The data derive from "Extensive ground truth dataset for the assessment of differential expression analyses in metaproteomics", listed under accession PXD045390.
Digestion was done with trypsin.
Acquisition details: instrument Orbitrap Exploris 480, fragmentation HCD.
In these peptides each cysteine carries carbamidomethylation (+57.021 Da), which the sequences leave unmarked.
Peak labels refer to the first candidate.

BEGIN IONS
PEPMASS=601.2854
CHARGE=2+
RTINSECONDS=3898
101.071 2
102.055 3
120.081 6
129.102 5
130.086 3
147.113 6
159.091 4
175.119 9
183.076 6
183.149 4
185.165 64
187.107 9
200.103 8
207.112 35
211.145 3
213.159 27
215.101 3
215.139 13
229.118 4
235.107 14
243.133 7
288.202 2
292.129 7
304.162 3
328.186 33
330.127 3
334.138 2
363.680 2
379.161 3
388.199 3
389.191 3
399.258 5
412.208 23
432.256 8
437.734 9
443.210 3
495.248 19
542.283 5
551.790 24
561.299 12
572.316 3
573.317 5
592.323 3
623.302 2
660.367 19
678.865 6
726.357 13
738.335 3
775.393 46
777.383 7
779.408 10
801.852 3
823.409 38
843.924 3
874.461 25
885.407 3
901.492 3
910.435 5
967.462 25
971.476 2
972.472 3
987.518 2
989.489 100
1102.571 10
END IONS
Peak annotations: 175.119 y1 +R, 726.357 y6, 363.680 y6(2+), 823.409 y7 +P, 412.208 y7(2+), 910.435 y8 +S, 967.462 y9 +G, 235.107 b2 +SF, 292.129 b3 +G, 379.161 b4 +S, 207.112 a2, 120.081 imm(F)
Candidate: SFGSPPYYGAR (prob. 99%)
Molecular formula: C56H76N14O16
Theoretical neutral mass: 1200.5564 Da
Intensity explained: 24%
Bonds covered: 5 of 10
Measured neutral mass: 1200.556 Da
Residues whose order the peaks leave open: S1-F2, P6-A10